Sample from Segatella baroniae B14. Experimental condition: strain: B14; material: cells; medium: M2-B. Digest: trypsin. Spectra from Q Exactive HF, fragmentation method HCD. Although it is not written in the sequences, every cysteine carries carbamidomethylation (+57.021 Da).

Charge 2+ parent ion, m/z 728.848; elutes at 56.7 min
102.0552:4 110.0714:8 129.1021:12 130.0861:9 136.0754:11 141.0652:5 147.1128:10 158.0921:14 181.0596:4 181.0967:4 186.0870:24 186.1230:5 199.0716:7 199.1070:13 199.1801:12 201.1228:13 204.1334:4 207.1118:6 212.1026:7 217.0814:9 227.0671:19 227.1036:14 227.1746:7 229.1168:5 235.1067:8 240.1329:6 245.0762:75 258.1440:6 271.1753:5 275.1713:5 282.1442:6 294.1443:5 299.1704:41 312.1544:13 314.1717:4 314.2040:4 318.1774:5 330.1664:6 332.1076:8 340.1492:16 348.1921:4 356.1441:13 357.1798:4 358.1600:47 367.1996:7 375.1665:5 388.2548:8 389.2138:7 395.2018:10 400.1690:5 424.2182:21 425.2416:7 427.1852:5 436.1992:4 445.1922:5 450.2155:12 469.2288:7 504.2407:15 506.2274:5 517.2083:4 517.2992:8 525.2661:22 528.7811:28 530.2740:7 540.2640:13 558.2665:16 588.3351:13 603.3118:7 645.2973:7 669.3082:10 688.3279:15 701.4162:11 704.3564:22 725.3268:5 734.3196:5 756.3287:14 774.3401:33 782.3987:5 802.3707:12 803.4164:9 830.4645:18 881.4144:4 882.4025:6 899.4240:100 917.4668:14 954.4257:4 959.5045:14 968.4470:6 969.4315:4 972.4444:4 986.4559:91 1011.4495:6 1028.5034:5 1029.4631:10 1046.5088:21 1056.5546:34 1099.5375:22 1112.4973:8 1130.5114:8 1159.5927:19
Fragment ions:
| m/z | ion |
|---|---|
| 147.1128 | y1 +K |
| 367.1996 | y3 +GY |
| 424.2182 | y4 +G |
| 525.2661 | y5 +T |
| 688.3279 | y6 +Y |
| 802.3707 | y7 +N |
| 899.4240 | y8 +P |
| 450.2155 | y8^2 |
| 986.4559 | y9 +S |
| 1099.5375 | y10 +L |
| 245.0762 | b2 +ED |
| 358.1600 | b3 +L |
| 129.1021 | y1-18 |
| 130.0861 | y1-17 |
| 881.4144 | y8-18 |
| 882.4025 | y8-17 |
| 968.4470 | y9-18 |
| 969.4315 | y9-17 |
| 227.0671 | b2-18 |
| 340.1492 | b3-18 |
| 540.2640 | b5-18 |
| 102.0552 | a1 |
| 217.0814 | a2 |
| 330.1664 | a3 |
| 199.1801 | LL-28 internal |
| 201.1228 | LS internal |
| 212.1026 | PN internal |
| 227.1746 | LL internal |
| 229.1168 | DL internal |
| 314.2040 | LLS internal |
| 375.1665 | PNY internal |
| 136.0754 | immonium Y |
Likeliest peptide: EDLLSPNYTGGYK
Confidence: 0.99
Share of listed intensity explained: 47%
Bonds covered: 10 of 12
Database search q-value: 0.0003
Probably mixed in: NALLENVTVDANGK, charge 2, m/z 729.38; its peaks: b2 186.0870, y2 204.1334, b3 299.1704, y3 318.1774, y4 389.2138, y5 504.2407, y6 603.3118, y7 704.3564, y9 917.4668, y10 1046.5088, y11 1159.5927